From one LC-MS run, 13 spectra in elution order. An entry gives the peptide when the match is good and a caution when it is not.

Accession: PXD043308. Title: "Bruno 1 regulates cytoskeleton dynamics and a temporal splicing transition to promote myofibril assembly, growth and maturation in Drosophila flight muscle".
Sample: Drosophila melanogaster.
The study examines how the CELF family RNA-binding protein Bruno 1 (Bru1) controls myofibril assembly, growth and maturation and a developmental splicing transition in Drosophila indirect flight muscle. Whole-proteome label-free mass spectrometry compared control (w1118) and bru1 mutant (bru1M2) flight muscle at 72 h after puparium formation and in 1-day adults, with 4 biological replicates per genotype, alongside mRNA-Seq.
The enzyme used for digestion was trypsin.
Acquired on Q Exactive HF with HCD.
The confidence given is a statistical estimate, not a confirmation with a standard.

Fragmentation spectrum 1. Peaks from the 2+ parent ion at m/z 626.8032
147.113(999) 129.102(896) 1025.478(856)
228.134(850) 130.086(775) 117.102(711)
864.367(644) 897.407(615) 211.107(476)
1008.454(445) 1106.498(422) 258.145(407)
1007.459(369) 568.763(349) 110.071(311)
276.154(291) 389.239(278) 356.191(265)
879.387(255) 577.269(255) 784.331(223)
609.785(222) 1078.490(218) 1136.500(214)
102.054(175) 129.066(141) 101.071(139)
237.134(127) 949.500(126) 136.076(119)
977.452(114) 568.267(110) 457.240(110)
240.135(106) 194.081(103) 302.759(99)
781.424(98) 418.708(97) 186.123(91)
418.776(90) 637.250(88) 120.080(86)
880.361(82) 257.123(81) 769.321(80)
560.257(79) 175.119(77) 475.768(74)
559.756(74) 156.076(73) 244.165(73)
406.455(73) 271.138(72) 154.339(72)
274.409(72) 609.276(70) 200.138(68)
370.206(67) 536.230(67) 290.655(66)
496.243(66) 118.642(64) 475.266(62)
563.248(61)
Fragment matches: 101.071 immonium Q, 102.054 immonium E, 129.102 y1-H2O, 130.086 y1-NH3, 147.113 y1, 200.138 a2, 211.107 b2-NH3, 228.134 b2, 257.123 internal QQ, 258.145 y2-H2O, 276.154 y2, 356.191 b3, 370.206 internal QQI, 389.239 y3, 568.267 y9-H2O²⁺, 577.269 y9²⁺, 784.331 y6, 864.367 b7, 897.407 y7, 977.452 b8, 1007.459 y8-H2O, 1008.454 y8-NH3, 1025.478 y8, 1106.498 b9, 1136.500 y9-NH3
Interpretation: VQQIEEDLEK plus a sodium ion in place of a proton (+21.982 Da), site not determined (90%)

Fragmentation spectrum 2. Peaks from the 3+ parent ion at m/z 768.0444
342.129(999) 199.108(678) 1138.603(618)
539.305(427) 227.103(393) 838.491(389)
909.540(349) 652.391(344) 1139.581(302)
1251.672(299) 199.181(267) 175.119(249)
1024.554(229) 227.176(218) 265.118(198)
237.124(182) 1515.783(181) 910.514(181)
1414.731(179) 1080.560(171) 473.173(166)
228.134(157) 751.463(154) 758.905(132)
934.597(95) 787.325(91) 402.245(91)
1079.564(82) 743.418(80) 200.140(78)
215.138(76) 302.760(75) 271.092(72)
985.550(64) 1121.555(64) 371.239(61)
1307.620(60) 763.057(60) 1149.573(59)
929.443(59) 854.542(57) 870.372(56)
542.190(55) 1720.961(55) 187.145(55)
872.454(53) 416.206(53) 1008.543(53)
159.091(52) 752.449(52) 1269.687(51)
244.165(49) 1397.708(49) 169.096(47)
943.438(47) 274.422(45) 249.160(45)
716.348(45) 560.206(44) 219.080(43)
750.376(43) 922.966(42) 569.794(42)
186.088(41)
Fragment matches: 175.119 y1, 187.145 internal LT-CO, 199.108 a2, 200.140 internal NL-CO, 215.138 internal LT, 219.080 internal MS, 227.103 b2, 228.134 internal NL, 237.124 internal TY-CO, 265.118 internal TY, 342.129 b3, 402.245 y3, 473.173 b4, 539.305 y4, 542.190 b5-H2O, 560.206 b5, 569.794 y10²⁺, 652.391 y5, 751.463 y6, 787.325 b7, 838.491 y7, 870.372 b8-H2O, 909.540 y8, 1024.554 y9, 1121.555 y10-NH3, 1138.603 y10, 1251.672 y11, 1397.708 y12-NH3, 1414.731 y12, 1515.783 y13
Interpretation: [Delta:H(2)C(2)]-AEDMSNLTYLNDASVLHNLR (90%)

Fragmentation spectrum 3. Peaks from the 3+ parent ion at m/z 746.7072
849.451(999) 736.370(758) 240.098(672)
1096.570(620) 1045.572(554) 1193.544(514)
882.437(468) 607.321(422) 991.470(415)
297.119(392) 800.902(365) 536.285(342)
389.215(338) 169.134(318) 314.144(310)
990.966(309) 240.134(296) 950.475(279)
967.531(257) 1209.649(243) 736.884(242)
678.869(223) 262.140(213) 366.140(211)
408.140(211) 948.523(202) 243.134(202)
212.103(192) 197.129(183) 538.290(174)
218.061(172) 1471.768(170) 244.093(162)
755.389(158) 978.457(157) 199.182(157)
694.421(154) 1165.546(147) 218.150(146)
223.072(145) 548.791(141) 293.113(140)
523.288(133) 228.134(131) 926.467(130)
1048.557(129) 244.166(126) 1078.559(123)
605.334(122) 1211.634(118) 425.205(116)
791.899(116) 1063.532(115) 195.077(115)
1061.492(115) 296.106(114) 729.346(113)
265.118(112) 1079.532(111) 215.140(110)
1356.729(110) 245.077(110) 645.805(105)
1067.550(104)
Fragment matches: no assignments
Interpretation: unknown

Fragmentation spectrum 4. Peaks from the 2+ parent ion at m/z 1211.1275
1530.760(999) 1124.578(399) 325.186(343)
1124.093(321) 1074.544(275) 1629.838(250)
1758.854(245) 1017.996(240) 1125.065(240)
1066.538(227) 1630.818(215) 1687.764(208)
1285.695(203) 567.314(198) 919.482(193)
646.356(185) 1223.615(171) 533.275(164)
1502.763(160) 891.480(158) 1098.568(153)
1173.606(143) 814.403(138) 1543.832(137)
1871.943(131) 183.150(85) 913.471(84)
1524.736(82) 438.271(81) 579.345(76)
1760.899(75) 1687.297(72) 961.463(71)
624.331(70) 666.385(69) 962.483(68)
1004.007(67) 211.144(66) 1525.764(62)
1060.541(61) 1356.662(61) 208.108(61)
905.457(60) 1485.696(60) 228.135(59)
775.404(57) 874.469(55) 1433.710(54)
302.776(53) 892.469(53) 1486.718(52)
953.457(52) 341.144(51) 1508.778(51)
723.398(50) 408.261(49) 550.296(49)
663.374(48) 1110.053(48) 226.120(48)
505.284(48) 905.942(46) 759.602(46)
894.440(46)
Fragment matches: 183.150 internal PL-CO, 208.108 b3-H2O, 211.144 internal PL, 226.120 b3, 228.135 internal LN, 325.186 internal PLN, 438.271 internal PLNL, 533.275 b6-NH3, 550.296 b6, 567.314 internal PLNLE, 646.356 b7-NH3, 663.374 b7, 666.385 internal PLNLEV, 775.404 b8-NH3, 874.469 b9-NH3, 891.480 b9, 919.482 y9, 961.463 b18²⁺, 1017.996 b19²⁺, 1066.538 y10, 1074.544 b20²⁺, 1098.568 y20²⁺, 1124.093 b21²⁺, 1125.065 y21-H2O²⁺, 1173.606 b22²⁺, 1433.710 y13, 1502.763 b14, 1530.760 y14, 1629.838 y15, 1758.854 y16, 1871.943 y17
Interpretation: GPAPLNLEVPTHEFPNEGLLVVG, carrying a sodium ion in place of a proton (+21.982 Da) at an undetermined site (90%)

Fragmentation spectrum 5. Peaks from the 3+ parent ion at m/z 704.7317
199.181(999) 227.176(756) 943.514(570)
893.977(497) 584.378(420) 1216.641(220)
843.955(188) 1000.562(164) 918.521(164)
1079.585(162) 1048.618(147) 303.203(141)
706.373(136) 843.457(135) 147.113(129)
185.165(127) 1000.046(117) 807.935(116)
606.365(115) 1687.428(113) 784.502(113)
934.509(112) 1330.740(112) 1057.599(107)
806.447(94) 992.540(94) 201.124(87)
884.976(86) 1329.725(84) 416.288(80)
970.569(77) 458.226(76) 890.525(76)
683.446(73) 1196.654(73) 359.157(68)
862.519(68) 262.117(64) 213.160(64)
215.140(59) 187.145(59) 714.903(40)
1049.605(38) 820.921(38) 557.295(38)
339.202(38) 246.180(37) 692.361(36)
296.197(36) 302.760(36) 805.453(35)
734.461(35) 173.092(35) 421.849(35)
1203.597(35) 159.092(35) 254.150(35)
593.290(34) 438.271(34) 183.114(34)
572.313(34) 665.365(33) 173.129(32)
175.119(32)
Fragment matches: no assignments
Interpretation: not identified

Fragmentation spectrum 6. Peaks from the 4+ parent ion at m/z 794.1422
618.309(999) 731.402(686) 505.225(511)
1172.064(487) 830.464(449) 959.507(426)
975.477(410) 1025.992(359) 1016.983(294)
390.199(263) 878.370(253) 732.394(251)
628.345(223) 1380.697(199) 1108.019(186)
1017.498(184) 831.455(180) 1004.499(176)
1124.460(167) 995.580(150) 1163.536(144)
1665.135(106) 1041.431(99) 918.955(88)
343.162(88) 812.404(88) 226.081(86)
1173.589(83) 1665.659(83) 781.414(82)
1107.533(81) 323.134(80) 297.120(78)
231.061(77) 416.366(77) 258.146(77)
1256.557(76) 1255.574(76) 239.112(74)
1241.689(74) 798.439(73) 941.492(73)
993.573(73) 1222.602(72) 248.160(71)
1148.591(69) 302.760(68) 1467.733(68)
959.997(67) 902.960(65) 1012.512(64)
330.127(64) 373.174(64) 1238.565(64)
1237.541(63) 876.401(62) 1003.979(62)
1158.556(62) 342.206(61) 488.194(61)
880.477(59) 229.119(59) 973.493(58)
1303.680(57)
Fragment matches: 229.119 internal EV, 231.061 b2, 239.112 internal TH, 258.146 y2-H2O, 330.127 b3, 342.206 internal EVL, 343.162 internal IDN, 373.174 y3-NH3, 390.199 y3, 488.194 y4-NH3, 505.225 y4, 618.309 y5, 731.402 y6, 812.404 b13²⁺, 830.464 y7, 878.370 b7, 902.960 y15²⁺, 941.492 y8-H2O, 959.507 y8, 975.477 b16²⁺, 1016.983 b17-H2O²⁺, 1017.498 b17-NH3²⁺, 1025.992 b17²⁺, 1041.431 b8, 1107.533 b18²⁺, 1124.460 b9-H2O, 1163.536 b19-NH3²⁺, 1172.064 b19²⁺, 1237.541 b10-H2O, 1255.574 b10, 1467.733 b12
Interpretation: DDVYTHFYTLIVRPDNTYEVLIDNEK selected as M+1 (99%)

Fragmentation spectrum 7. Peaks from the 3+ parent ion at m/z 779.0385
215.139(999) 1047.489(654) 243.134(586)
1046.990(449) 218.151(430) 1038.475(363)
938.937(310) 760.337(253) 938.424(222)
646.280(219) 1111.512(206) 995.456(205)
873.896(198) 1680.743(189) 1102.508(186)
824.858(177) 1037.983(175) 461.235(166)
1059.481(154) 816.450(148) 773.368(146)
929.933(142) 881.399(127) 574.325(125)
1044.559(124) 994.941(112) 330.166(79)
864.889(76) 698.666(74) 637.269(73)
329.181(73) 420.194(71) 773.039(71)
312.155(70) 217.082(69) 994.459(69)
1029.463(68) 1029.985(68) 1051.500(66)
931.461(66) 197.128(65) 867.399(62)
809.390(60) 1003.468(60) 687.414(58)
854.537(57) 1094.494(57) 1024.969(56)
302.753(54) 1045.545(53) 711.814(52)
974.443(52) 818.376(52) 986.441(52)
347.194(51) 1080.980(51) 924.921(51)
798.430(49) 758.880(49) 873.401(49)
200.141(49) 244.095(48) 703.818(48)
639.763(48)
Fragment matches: 200.141 y2-H2O, 215.139 a2, 217.082 internal ES, 218.151 y2, 243.134 b2, 244.095 internal NE, 312.155 b3-H2O, 329.181 y3-H2O, 330.166 b3, 347.194 y3, 461.235 y4, 574.325 y5, 637.269 b11-H2O²⁺, 646.280 b11²⁺, 687.414 y6, 760.337 b13²⁺, 773.039 p-H2O³⁺, 773.368 p-NH3³⁺, 798.430 y7-H2O, 809.390 y14-H2O²⁺, 816.450 y7, 818.376 y14²⁺, 824.858 b14²⁺, 873.401 y15-H2O²⁺, 873.896 y15-NH3²⁺, 881.399 b15²⁺, 929.933 y16-H2O²⁺, 931.461 y8, 938.937 y16²⁺, 986.441 b17-NH3²⁺, 994.459 y17-H2O²⁺, 994.941 b17²⁺, 1003.468 y17²⁺, 1037.983 y18-H2O²⁺, 1038.475 y18-NH3²⁺, 1044.559 y9, 1046.990 y18²⁺, 1047.489 y18²⁺+i, 1059.481 b18²⁺, 1102.508 y19-H2O²⁺, 1111.512 y19²⁺
Interpretation: LESELQTLHSDLDELLNEAK, carrying a calcium ion in place of two protons (+37.947 Da) at an undetermined site (90%)

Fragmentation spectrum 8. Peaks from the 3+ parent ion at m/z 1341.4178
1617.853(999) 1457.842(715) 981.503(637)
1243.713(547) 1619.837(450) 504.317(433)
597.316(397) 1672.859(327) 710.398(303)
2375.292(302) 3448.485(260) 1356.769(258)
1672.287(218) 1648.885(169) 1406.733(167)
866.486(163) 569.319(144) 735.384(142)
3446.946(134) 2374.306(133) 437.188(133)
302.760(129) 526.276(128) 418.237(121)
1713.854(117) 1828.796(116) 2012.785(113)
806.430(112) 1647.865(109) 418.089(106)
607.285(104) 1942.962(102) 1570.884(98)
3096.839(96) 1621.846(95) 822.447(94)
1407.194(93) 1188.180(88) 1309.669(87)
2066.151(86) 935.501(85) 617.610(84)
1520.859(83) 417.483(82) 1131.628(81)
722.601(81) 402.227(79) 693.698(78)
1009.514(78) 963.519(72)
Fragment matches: 504.317 y4, 526.276 b5, 569.319 a6, 597.316 b6, 710.398 b7, 866.486 b9, 963.519 b10-H2O, 981.503 b10, 1243.713 y11, 1356.769 y12, 1406.733 b14, 1520.859 y29²⁺, 1647.865 b16, 2374.306 y23, 2375.292 y23+i
Interpretation: AFIGHALGVDPQTVQIPVIGGHSGVTILPVLSQSQPLFK selected as M+1 (90%)

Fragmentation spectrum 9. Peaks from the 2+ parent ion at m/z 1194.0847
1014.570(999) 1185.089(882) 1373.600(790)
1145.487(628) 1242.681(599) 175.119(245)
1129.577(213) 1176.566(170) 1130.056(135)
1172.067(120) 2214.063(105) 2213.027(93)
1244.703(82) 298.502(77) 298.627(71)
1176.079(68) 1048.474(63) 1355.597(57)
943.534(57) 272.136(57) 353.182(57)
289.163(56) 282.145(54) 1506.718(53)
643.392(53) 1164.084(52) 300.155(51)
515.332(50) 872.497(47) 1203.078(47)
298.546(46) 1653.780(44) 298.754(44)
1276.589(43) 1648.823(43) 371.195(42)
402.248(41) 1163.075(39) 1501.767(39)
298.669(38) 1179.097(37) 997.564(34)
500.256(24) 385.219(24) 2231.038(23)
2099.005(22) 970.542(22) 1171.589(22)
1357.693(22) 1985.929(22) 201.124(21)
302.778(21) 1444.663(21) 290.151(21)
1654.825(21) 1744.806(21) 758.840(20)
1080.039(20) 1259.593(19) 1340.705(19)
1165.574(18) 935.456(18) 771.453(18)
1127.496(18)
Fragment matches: no assignments
Interpretation: none found

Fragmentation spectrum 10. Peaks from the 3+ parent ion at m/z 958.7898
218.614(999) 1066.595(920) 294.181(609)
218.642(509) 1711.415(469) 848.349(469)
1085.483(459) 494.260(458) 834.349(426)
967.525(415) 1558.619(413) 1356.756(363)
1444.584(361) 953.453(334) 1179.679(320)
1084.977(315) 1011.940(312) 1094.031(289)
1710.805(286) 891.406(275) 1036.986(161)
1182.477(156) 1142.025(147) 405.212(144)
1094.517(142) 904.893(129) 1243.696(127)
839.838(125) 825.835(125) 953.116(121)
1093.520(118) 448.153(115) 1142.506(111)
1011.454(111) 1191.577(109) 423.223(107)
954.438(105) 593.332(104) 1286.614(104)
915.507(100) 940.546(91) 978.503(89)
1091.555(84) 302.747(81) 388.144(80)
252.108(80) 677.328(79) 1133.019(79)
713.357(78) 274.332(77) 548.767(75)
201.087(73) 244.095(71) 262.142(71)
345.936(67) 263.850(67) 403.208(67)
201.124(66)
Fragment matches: 201.087 internal AE, 252.108 internal NH, 294.181 y2, 388.144 internal TNGD, 405.212 y3-H2O, 423.223 y3, 494.260 y4, 593.332 y5, 839.838 b16-NH3²⁺, 848.349 b16²⁺, 904.893 b17²⁺, 953.116 p-NH3³⁺, 953.453 p-NH3³⁺+i, 954.438 b18²⁺, 967.525 y8, 1011.454 b19²⁺, 1036.986 y18²⁺, 1066.595 y9, 1084.977 b20²⁺, 1085.483 b20²⁺+i, 1093.520 y19²⁺, 1094.031 y19²⁺+i, 1133.019 b21-NH3²⁺, 1179.679 y10, 1182.477 b12, 1191.577 y21-H2O²⁺, 1286.614 y23²⁺, 1444.584 b14, 1558.619 b15
Interpretation: STNGDTLLGGEDFDNHIVNFLVAEFK plus a sodium ion in place of a proton (+21.982 Da), site not determined (90%)

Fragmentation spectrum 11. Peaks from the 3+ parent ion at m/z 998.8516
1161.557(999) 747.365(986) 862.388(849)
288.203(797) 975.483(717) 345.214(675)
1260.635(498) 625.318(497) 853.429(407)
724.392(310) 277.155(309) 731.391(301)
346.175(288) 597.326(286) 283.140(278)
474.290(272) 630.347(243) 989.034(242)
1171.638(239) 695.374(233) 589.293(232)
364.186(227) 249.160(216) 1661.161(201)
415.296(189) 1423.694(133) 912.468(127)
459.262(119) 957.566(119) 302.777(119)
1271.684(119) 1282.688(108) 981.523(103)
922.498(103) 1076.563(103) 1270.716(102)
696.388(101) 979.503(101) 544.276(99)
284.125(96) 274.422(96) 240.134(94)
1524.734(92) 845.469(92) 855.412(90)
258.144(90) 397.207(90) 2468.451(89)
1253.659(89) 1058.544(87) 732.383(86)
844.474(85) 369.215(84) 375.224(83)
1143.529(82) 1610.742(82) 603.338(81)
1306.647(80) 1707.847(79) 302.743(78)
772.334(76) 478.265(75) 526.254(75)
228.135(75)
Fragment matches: 228.135 internal NI, 249.160 a2, 277.155 b2, 288.203 y2, 346.175 b3-H2O, 364.186 b3, 459.262 b4-H2O, 589.293 y5, 695.374 internal PLQENI, 747.365 y7, 853.429 y15-H2O²⁺, 862.388 y8, 975.483 y9, 1058.544 b9, 1143.529 y10-H2O, 1161.557 y10, 1171.638 b10, 1253.659 b11-NH3, 1260.635 y11, 1270.716 b11, 1423.694 y12, 1524.734 y13
Interpretation: YLSLPLQENIVQATYVWIDGTGEDLR selected as M+1 (98%)

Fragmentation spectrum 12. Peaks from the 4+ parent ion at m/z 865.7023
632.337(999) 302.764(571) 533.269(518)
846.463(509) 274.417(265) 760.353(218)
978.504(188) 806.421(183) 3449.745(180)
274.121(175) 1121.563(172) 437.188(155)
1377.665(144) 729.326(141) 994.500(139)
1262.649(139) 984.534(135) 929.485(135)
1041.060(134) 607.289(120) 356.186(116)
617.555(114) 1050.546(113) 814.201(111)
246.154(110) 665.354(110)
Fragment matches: 246.154 y2, 533.269 y5, 632.337 y6, 846.463 y8, 929.485 b8, 1121.563 y10, 1377.665 y13
Interpretation: SLIWNSDLVETLELQNLLANAQM[Oxidation]TIVSAEAR selected as M+1 (55%)

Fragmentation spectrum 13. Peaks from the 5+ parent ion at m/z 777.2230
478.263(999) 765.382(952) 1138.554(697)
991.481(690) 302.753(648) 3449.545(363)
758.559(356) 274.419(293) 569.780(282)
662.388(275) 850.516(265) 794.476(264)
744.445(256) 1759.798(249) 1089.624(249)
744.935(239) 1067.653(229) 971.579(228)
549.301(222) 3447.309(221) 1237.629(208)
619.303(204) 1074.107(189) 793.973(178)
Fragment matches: 478.263 y4, 549.301 y5, 569.780 b11²⁺, 619.303 b12²⁺, 662.388 y6, 744.445 y14²⁺, 765.382 b8, 793.973 y15²⁺, 794.476 y15²⁺+i, 850.516 y16²⁺, 971.579 y18²⁺, 991.481 b10, 1138.554 b11, 1237.629 b12
Interpretation: TAAIHAEAPEFVQMSVEQEILVTGIKVVDLLAPYAK selected as M+1 (85%)